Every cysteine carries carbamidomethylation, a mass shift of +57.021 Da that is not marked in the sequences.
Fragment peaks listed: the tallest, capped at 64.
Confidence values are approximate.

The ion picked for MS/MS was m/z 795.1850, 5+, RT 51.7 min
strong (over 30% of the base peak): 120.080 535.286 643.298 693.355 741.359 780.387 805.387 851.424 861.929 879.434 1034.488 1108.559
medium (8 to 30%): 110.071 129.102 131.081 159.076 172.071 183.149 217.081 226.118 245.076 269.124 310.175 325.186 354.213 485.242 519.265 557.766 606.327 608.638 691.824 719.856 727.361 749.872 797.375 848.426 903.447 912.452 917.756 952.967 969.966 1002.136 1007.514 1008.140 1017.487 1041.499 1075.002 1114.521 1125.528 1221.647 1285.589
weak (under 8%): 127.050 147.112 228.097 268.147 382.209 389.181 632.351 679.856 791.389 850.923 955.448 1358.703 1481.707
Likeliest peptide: GNPIHLTDEHGNPVQLTDEFGNPMHITGVASSAPQYK
Assignment confidence: 99%
Modified residues: none; Formula: C173H263N49O57S; Precursor error: -0.6 ppm; Share of listed intensity explained: 92%
Fragment matches: Imm-H 110.07; Imm-F 120.08; y1-H2O 129.10; internal-TG-CO 131.08; y1 147.11; internal-TG 159.08; b2 172.07; internal-TD 217.08; internal-PQ 226.12; internal-DE 245.08; y4^2+ 268.15; b3 269.12; y2 310.18; internal-NPI 325.19; a4 354.21; b4 382.21; internal-PQY 389.18; b5 519.27; y4 535.29; b10^2+ 557.77; y5 606.33; b17^3+ 608.64; b6 632.35; b12^2+ 643.30; y13^2+ 679.86; b13^2+ 691.82; y6 693.36; b14^2+ 741.36; y7 780.39; b15^2+ 805.39; b8 848.43; y16^2+ 850.92; y8 851.42; b16^2+ 861.93; y17^2+ 879.43; b17-H2O^2+ 903.45; b17^2+ 912.45; b25^3+ 917.76; y18^2+ 952.97; b26^3+ 955.45; b18^2+ 969.97; y10 1007.51; b28^3+ 1008.14; y19^2+ 1017.49; b19^2+ 1034.49; y20^2+ 1075.00; y11 1108.56; b10 1114.52; y21^2+ 1125.53; y12 1221.65; b12 1285.59; y13 1358.70; b14 1481.71

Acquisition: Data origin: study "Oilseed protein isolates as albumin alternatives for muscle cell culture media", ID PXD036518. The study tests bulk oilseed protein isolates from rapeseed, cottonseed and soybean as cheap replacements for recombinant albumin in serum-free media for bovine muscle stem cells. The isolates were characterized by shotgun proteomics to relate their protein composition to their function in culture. The proteins underwent trypsin digestion. Which instrument and fragmentation? Orbitrap Exploris 480 and HCD.